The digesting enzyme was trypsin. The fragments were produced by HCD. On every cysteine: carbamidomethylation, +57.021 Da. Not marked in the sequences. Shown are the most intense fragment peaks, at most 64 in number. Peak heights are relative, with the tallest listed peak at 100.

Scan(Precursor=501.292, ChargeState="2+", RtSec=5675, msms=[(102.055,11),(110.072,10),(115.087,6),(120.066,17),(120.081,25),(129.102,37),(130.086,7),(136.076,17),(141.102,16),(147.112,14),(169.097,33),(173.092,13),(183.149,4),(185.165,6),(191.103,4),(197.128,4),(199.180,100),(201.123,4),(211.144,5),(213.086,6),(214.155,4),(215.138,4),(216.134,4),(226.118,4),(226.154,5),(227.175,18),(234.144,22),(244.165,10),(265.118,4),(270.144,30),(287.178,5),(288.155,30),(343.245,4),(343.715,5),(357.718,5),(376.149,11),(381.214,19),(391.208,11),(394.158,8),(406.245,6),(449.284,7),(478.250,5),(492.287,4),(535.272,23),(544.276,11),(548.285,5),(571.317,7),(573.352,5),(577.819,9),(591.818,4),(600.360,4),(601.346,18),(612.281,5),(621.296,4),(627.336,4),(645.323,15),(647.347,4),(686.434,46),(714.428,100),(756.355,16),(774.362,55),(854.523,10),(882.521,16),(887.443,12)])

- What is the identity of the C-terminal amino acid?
  Threonine, symbol T.

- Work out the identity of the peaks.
  714.428 b6; 686.434 a6; 270.144 y3-18; 288.155 y3; 120.081 immonium F; 601.346 b5; 120.066 y1; 882.521 b8; 173.092 y2-18; 102.055 y1-18; 391.208 b3; 854.523 a8; 406.245 b7(2+); 357.718 b6(2+); 573.352 a5; 191.103 y2; 492.287 precursor-18(2+)

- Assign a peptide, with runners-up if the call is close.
  FSRPLLPAT
Match confidence: high, 99%
Other contenders: none close